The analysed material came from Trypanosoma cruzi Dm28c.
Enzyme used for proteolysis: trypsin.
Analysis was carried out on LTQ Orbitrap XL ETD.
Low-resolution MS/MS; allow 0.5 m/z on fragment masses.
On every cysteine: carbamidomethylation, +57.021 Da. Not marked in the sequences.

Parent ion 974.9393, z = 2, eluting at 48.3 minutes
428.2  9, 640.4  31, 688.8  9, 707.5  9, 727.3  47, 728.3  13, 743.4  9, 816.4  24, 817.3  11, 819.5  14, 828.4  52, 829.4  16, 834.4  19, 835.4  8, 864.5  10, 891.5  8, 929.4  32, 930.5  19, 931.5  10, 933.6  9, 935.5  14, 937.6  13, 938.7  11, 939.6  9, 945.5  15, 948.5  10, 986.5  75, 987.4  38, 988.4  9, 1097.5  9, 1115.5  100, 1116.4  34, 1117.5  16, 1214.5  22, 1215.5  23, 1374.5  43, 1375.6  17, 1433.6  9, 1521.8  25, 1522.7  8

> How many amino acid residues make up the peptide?
It contains 17 residues.

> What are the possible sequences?
GLEQFCVEGTTSTYNSR
How sure: 0.99

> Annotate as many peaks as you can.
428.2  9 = b4, 640.4  31 = y5, 688.8  9 = ?, 707.5  9 = ?, 727.3  47 = y6, 728.3  13 = y6+i, 743.4  9 = ?, 816.4  24 = b7-H2O or y14-H2O²⁺, 817.3  11 = ?, 819.5  14 = ?, 828.4  52 = y7, 829.4  16 = y7+i, 834.4  19 = b7, 835.4  8 = b7+i, 864.5  10 = ?, 891.5  8 = ?, 929.4  32 = y8, 930.5  19 = y8+i, 931.5  10 = ?, 933.6  9 = ?, 935.5  14 = ?, 937.6  13 = y16-H2O²⁺, 938.7  11 = ?, 939.6  9 = ?, 945.5  15 = ?, 948.5  10 = ?, 986.5  75 = y9, 987.4  38 = y9+i, 988.4  9 = ?, 1097.5  9 = y10-H2O, 1115.5  100 = y10, 1116.4  34 = y10+i, 1117.5  16 = ?, 1214.5  22 = y11, 1215.5  23 = ?, 1374.5  43 = y12, 1375.6  17 = y12+i, 1433.6  9 = ?, 1521.8  25 = y13, 1522.7  8 = y13+i

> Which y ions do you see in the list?
y5, y6, y7, y8, y9, y10, y11, y12 and y13.

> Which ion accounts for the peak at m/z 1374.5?
m/z 1374.5 represents y12, namely the last 12 residues (CVEGTTSTYNSR), charge 1+.

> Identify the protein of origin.
Putative NADP-dependent alcohol hydrogenase (C4B63_145g18, A0A2V2UNT1), residues 104 to 120 (shared; other genes: 6).